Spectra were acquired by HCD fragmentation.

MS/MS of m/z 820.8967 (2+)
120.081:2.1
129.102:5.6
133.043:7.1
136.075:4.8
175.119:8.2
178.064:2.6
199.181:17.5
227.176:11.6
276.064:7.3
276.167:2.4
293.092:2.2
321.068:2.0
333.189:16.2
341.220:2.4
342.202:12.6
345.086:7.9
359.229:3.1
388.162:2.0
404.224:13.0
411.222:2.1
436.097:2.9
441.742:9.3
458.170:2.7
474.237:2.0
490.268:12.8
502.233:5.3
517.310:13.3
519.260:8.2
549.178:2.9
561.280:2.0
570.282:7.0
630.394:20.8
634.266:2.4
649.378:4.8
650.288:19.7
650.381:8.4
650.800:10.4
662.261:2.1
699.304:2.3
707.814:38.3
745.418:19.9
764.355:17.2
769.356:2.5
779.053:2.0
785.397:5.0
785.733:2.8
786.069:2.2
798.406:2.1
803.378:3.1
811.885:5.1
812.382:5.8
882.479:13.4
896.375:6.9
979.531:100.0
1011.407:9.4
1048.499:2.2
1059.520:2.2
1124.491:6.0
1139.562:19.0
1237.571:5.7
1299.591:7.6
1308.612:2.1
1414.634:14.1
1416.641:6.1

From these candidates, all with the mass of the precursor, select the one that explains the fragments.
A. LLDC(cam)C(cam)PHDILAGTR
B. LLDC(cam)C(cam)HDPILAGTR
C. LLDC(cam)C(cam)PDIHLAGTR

A, i.e. LLDC(cam)C(cam)PHDILAGTR. Compare the matched b and y ions: 26 for A, 23 for B and 23 for C.

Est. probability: 99%
Ion assignments: y9 = 979.531, y12^2 = 707.814, y6 = 630.394, y7 = 745.418, y10 = 1139.562, a2 = 199.181, y13^2 = 764.355, y3 = 333.189, y12 = 1414.634, y8 = 882.479, y5 = 517.310, y4 = 404.224, y9^2 = 490.268, b3 = 342.202, b2 = 227.176, b8 = 1011.407, y8^2 = 441.742, y1 = 175.119, y11 = 1299.591, int DC(cam) = 276.064, C(cam) immonium = 133.043, y10^2 = 570.282, b7 = 896.375, b9 = 1124.491, precursor-NH3^2 = 812.382, b10 = 1237.571, b4 = 502.233, precursor-H2O^2 = 811.885, int LDC(cam)C(cam) = 549.178, int DC(cam)C(cam) = 436.097, a5 = 634.266, y2 = 276.167, y12-NH3^2 = 699.304, b5 = 662.261, b11 = 1308.612, int C(cam)C(cam) = 321.068, y10-H2O^2 = 561.280, a4 = 474.237